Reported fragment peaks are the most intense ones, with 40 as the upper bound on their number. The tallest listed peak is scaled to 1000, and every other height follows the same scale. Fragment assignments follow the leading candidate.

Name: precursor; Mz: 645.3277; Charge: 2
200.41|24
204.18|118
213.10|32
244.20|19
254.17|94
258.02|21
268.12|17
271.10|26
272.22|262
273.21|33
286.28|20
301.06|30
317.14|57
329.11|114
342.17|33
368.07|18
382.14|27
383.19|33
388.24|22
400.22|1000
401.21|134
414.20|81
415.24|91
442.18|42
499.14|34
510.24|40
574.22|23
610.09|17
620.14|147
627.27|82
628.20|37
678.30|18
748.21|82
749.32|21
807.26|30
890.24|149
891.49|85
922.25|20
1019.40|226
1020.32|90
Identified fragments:
* 400.22 = y3
* 678.30 = y5
* 807.26 = y6
* 1019.40 = y8
* 510.24 = y8^2
* 574.22 = y9^2
* 271.10 = b3
* 368.07 = b4
* 388.24 = b7^2
* 890.24 = b8
* 382.14 = y3-H2O
* 383.19 = y3-NH3
* 254.17 = b3-NH3
* 401.21 = y3 isotope
* 1020.32 = y8 isotope
Interpretation: AAKPDEYDPRK
P(correct): 99%
Runners-up: none
Chemical formula: C56H88N16O19; Monoisotopic mass: 1288.6412 Da; Explained intensity: 56%; Bonds covered: 7 of 10; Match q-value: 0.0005; Specificity: one end was not made by the enzyme; Order not shown by the fragments: P9-K11

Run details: Organism: Bacillus subtilis subsp. subtilis NCIB 3610 = ATCC 6051 = DSM 10. The sample: strain: NCIB 3610; material: pellicle biofilm cells; time: 32 h. The peptides come from proteins digested with trypsin. Note that fragmentation was by HCD. The fragment scans are low resolution (about ±0.5 m/z).